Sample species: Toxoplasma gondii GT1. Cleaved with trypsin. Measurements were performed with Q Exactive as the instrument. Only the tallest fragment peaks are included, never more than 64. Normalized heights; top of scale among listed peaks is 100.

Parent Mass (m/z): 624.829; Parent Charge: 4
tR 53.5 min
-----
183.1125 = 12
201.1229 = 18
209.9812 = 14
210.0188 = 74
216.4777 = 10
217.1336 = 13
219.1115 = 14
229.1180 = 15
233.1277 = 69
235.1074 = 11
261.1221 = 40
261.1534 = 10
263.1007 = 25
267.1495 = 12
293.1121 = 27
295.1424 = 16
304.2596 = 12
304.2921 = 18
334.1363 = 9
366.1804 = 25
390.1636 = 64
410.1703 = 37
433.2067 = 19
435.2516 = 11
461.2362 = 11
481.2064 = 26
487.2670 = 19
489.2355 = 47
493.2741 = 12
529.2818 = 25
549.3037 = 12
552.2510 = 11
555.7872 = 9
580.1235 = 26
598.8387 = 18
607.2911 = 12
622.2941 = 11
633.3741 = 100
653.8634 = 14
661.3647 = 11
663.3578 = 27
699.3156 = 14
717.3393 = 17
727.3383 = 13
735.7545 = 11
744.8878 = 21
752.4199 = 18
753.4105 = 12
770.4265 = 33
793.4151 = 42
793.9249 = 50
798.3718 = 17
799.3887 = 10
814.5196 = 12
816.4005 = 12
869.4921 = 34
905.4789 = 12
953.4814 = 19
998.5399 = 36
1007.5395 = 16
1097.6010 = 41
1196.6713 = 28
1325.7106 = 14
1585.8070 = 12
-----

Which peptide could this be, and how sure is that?
  AVFDFFALPYEVVEVHPFNKK 99%

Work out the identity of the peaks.
633.3741 [y5] | 770.4265 [y6] | 869.4921 [y7] | 435.2516 [y7²⁺] | 998.5399 [y8] | 1097.6010 [y9] | 549.3037 [y9²⁺] | 1196.6713 [y10] | 598.8387 [y10²⁺] | 1325.7106 [y11] | 663.3578 [y11²⁺] | 744.8878 [y12²⁺] | 1585.8070 [y13] | 793.4151 [y13²⁺] | 529.2818 [y13³⁺] | 433.2067 [b4] | 727.3383 [b6] | 798.3718 [b7] | 366.1804 [FFA internal] | 390.1636 [PYE internal] | 410.1703 [FDF internal] | 481.2064 [DFFA internal] | 717.3393 [PYEVVE internal]

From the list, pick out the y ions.
y5, y6, y7, y8, y9, y10, y11, y12 and y13.